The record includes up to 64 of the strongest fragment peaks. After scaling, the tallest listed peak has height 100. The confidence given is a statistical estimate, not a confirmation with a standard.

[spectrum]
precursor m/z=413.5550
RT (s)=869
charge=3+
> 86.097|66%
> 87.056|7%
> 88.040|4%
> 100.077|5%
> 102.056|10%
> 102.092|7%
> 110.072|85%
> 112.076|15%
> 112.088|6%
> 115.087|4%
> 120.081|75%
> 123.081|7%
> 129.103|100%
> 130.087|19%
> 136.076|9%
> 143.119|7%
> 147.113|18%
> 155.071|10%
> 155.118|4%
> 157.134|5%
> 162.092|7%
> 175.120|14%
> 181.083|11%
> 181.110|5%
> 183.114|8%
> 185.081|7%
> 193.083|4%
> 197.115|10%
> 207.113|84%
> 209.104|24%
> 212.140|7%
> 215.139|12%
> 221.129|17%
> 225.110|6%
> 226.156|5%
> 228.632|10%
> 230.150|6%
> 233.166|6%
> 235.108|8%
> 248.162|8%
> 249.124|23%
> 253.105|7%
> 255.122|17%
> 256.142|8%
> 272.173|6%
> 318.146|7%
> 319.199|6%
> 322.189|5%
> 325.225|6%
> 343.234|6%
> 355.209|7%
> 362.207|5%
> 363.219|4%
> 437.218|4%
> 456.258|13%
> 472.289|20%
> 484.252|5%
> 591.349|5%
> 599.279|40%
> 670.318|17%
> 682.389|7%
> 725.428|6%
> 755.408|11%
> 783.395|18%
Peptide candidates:
* (+27.99)-ARVEDALHATK - likely
Measured neutral mass: 1237.643 Da
What each peak is:
147.11  y1
248.16  y2
319.20  y3
456.26  y4
228.63  y4++
755.41  y7
256.14  b2
355.21  b3
484.25  b4
599.28  b5
670.32  b6
783.40  b7
129.10  y1-H2O
130.09  y1-NH3
230.15  y2-H2O
322.19  internal ALH
437.22  internal DALH
86.10  Imm-L/I
88.04  Imm-D
102.06  Imm-E
110.07  Imm-H
112.09  Imm-R-NH3

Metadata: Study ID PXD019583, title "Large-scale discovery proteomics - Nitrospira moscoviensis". Sample: Nitrospira moscoviensis. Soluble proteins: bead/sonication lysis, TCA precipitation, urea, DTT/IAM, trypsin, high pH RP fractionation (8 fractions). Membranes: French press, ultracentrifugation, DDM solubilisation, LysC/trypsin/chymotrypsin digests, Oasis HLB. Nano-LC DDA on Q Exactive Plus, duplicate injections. Sample details: strain: M-1; genome: NZ_CP011801.1; material: cells; medium: NOB mineral salts medium with nitrite; setting: membrane bioreactor, steady state; extract: membrane protein fraction (DDM solubilised). Proteins were digested with trypsin.